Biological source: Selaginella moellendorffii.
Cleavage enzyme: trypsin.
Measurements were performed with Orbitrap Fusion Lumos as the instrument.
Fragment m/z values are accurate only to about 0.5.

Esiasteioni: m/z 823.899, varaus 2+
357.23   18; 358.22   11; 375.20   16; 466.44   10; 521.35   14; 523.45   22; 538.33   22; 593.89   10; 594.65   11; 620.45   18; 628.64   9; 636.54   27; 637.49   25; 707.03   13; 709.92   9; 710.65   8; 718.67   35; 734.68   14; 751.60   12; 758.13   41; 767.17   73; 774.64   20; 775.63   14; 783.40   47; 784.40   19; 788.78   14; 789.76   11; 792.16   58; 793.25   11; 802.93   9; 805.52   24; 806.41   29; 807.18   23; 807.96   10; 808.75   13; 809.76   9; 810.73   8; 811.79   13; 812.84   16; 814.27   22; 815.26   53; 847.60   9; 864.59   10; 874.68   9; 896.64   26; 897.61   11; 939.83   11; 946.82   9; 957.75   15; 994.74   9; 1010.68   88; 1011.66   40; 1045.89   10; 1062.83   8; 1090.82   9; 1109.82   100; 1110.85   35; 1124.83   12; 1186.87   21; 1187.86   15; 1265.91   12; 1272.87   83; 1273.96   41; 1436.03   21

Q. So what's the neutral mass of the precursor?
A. Taking the proton mass 1.00728 off the m/z and then multiplying by 2 gives 1645.783 Da.

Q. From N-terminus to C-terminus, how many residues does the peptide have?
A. Length: 14 residues.

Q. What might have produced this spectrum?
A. NPYYVNLM[+15.9949]LGGFDK
How sure: 99%
Also possible: nothing close

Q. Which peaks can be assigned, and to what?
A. 466.44 y4 | 521.35 b4-NH3 | 523.45 y5 | 538.33 b4 | 620.45 b5-NH3 | 636.54 y6 | 637.49 b5 | 718.67 y12(2+) | 751.60 b6 | 767.17 y13(2+) | 783.40 y7 | 784.40 y7 iso1 | 815.26 p-H2O(2+) | 847.60 b7-NH3 | 864.59 b7 | 896.64 y8 | 897.61 y8 iso1 | 1010.68 y9 | 1109.82 y10 | 1110.85 y10 iso1 | 1124.83 b9 | 1272.87 y11 | 1273.96 y11 iso1